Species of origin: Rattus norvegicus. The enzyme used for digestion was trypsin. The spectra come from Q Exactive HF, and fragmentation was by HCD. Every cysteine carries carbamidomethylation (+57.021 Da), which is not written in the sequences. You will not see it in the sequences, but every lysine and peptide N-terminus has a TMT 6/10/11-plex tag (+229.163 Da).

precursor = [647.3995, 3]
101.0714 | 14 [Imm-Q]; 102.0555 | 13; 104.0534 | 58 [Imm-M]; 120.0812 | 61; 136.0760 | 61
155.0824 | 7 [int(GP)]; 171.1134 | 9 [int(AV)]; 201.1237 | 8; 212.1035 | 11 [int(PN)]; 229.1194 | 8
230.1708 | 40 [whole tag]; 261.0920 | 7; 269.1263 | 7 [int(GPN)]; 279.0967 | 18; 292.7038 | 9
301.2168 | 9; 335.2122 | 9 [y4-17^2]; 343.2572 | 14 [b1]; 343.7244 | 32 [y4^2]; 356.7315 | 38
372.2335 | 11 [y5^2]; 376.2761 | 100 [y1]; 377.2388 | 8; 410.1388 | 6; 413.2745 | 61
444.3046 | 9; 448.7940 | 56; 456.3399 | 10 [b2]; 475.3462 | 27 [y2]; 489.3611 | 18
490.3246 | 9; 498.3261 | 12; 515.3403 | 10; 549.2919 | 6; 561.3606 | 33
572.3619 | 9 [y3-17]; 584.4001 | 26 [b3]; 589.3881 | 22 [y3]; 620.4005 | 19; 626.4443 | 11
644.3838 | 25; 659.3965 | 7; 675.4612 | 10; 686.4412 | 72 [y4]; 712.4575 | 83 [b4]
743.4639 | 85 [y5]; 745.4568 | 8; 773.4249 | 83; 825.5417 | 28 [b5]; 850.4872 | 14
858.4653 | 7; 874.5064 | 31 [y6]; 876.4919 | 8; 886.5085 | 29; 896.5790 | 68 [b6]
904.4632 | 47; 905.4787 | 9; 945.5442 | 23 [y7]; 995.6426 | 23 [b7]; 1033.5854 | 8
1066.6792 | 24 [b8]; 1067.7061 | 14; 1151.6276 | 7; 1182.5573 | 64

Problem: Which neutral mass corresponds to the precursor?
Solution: Evaluating 3 × (m/z − 1.00728) gives 1939.177 Da.

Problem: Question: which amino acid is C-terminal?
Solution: Lysine, symbol K.

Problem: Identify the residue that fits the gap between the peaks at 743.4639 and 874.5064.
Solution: Between the peaks lies a gap of 131.0425, matching methionine (M), for which the residue mass is 131.0405.

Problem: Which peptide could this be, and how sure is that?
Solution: ILQQLAVAMGPNVK
Confidence: 99%

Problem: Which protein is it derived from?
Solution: Cytoskeleton-associated protein 5 (Ckap5, A0A8I6ALB1), residues 923 to 936.

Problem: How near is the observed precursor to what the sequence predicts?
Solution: Since the calculated m/z is 647.3971, the error works out to +3.7 ppm.

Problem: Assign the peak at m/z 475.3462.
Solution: m/z: 475.3462 | Ion: y2 | Description: the last 2 residues (VK), charge 1+

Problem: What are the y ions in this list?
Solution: y1, y2, y3, y4, y5, y6 and y7.